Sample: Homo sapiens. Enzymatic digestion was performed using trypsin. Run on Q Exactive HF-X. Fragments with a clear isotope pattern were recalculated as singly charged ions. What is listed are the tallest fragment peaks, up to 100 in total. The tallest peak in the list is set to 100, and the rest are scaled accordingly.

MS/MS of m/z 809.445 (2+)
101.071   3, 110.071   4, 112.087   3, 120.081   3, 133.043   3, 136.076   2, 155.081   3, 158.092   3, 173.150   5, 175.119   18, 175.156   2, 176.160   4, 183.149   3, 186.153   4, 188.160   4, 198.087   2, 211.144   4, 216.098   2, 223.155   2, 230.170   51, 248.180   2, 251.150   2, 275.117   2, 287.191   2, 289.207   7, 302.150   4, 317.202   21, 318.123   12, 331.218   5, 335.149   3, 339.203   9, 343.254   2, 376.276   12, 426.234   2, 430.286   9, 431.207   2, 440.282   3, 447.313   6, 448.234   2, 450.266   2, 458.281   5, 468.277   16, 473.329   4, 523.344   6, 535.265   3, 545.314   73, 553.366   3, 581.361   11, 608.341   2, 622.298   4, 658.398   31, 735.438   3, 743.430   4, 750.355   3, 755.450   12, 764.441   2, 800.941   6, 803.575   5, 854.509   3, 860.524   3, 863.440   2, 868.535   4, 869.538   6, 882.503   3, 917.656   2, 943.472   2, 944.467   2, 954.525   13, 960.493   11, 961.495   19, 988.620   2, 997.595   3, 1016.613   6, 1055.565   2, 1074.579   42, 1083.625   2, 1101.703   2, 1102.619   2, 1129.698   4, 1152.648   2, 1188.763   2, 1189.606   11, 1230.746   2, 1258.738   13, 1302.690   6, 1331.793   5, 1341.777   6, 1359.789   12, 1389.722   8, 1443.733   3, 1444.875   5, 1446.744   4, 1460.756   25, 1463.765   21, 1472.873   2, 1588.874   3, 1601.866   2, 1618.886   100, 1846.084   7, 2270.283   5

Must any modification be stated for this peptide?
Yes. To be listed: a TMT 6/10/11-plex tag on the N-terminus and carbamidomethylation on C11.

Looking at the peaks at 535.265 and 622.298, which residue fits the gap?
A residue mass of 87.032, that of serine (S), matches the observed gap of 87.033.

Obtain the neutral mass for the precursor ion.
Evaluating 2 × (m/z − 1.00728) gives 1616.875 Da.

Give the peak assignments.
b3 (545.314); cleaved tag (230.170); b4 (658.398); b1 (317.202); y1 (175.119); b5 (755.450); y2-NH3 (318.123); y8 (960.493); internal-PIQ (339.203); b2 (430.286); a1 (289.207); y5 (622.298); b6 (868.535); imm(C(cam)) (133.043); y1-NH3 (158.092); y6 (750.355); imm(Q) (101.071); y4 (535.265); y2 (335.149); imm(R-NH3) (112.087); y9-H2O (1055.565); internal-PIQS (426.234); y3-NH3 (431.207); b9-H2O (1152.648); y7 (863.440); b8 (1083.625); y3 (448.234); y8-NH3 (943.472)

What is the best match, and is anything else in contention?
- [TMT6plex]-SIDLPIQSSLC[Carbamidomethyl]R | 0.99